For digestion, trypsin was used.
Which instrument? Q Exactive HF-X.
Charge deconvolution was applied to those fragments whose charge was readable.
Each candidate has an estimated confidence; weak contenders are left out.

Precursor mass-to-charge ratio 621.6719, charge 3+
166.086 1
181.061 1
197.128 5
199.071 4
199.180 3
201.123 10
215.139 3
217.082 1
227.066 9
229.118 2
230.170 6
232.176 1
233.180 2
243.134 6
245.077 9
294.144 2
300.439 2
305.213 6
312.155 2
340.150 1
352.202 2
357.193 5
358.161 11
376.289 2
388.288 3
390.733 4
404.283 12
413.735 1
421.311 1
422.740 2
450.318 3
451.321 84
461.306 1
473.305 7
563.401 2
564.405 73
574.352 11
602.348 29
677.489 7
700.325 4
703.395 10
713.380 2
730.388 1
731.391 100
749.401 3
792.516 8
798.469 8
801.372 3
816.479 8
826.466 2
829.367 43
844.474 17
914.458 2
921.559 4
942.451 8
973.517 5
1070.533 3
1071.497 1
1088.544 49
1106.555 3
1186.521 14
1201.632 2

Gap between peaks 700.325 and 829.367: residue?
Difference 129.042, in line with glutamate (E) (residue mass 129.043).

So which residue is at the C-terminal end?
It is lysine (K).

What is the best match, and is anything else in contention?
[TMTpro]-VS[Phospho]EEIEDIIK[TMTpro]
Conf.: very high

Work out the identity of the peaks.
451.321,y1
564.405,y2
677.489,y3
792.516,y4
921.559,y5
404.283,b1
700.325,b3
829.367,b4
942.451,b5
1071.497,b6
1186.521,b7
473.305,b2-H3PO4
602.348,b3-H3PO4
731.391,b4-H3PO4
844.474,b5-H3PO4
973.517,b6-H3PO4
1088.544,b7-H3PO4
1201.632,b8-H3PO4
376.289,a1
801.372,a4
914.458,a5
201.123,int(DI-CO)
215.139,int(EI-CO)
217.082,int(ED-CO)
227.066,int(ED-H2O)
229.118,int(DI)
243.134,int(EI)
245.077,int(ED)
340.150,int(IED-H2O)
358.161,int(IED)
305.213,cleaved tag

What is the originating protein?
Gamma-glutamylcyclotransferase (GGCT, O75223), residues 172 to 181.

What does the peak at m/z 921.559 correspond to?
Ion y5 is the peak at m/z 921.559: the last 5 residues (EDIIK), charge 1+.

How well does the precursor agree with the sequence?
The theoretical value, m/z 621.6718, yields a relative error of +0.2 ppm.

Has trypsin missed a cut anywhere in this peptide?
Missed cleavages: none.